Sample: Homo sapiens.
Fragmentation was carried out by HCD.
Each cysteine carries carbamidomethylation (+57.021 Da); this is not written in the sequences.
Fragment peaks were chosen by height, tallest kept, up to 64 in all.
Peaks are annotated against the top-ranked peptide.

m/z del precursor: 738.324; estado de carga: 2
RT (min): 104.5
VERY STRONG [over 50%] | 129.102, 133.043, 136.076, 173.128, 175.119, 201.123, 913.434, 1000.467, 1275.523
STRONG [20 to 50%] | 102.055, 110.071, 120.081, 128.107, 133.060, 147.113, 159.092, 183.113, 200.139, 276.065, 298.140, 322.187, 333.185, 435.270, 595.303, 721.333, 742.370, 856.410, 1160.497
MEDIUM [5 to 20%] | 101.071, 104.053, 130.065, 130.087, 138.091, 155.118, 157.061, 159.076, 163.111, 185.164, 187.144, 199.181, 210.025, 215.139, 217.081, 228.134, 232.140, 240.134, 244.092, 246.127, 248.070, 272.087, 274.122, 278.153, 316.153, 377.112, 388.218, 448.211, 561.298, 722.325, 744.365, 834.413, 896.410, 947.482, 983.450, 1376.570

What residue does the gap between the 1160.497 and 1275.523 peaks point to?
The separation is 115.026, consistent with aspartate (D) at residue mass 115.027.

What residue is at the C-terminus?
Arginine, written R.

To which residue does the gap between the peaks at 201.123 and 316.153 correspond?
The spacing comes out at 115.030. That corresponds to aspartate (D), residue mass 115.027.

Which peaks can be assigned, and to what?
imm(F) at 120.081; imm(C(cam)) at 133.043; a2 at 173.128; y1 at 175.119; b2-H2O at 183.113; b2 at 201.123; internal TD at 217.081; internal CL-CO at 246.127; internal CS at 248.070; internal CL at 274.122; internal DC at 276.065; b3-H2O at 298.140; b3 at 316.153; y2 at 322.187; internal TDC at 377.112; y3 at 435.270; y4 at 595.303; y5 at 742.370; y6 at 856.410; y7-NH3 at 896.410; y7 at 913.434; y8 at 1000.467; y9 at 1160.497; y10 at 1275.523; y11 at 1376.570

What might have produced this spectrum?
- VTDCSGNFCLFR, 0.99

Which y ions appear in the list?
y1, y2, y3, y4, y5, y6, y7, y8, y9, y10 and y11.

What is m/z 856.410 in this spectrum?
m/z 856.410 is identified as y6, representing the last 6 residues (NFCLFR), charge 1+.